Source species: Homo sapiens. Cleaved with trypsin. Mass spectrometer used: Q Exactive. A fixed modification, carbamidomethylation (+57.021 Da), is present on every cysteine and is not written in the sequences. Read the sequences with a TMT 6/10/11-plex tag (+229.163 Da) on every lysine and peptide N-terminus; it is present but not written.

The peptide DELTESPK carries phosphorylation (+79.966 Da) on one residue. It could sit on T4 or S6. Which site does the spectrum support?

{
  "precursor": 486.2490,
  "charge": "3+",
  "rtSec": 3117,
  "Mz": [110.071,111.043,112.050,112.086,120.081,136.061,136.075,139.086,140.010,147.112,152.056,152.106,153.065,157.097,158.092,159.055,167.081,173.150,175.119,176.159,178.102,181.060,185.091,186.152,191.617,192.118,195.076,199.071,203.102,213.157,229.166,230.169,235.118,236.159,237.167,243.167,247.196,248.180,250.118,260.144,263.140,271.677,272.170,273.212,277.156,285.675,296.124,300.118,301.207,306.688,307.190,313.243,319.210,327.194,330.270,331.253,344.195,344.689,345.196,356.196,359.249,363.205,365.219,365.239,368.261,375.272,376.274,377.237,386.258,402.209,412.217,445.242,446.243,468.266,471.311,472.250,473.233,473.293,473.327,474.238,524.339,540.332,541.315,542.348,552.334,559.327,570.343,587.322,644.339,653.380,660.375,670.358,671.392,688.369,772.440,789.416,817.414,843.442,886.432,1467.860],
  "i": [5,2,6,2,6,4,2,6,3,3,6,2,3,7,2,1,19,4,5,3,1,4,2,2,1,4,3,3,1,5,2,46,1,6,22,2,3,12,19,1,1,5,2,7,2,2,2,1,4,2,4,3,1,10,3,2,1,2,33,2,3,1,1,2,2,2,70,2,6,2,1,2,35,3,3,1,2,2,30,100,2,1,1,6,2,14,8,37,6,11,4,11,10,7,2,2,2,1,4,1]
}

The answer is S6, corresponding to DELTES[Phospho]PK. What is seen for b4 at 688.369 and b5 at 817.414 fits S6 and does not fit T4.

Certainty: confident
Fragment matches:
474.238,b2
376.274,y1
230.169,whole tag
587.322,b3
446.243,a2
345.196,b1
473.327,y2
237.167,y2++
559.327,a3
670.358,b4-H2O
671.392,y4-H3PO4
688.369,b4
542.348,y3-H3PO4
271.677,y3-H3PO4++
886.432,b6-H3PO4
660.375,a4
359.249,y1-NH3
789.416,a5
772.440,y5-H3PO4
817.414,b5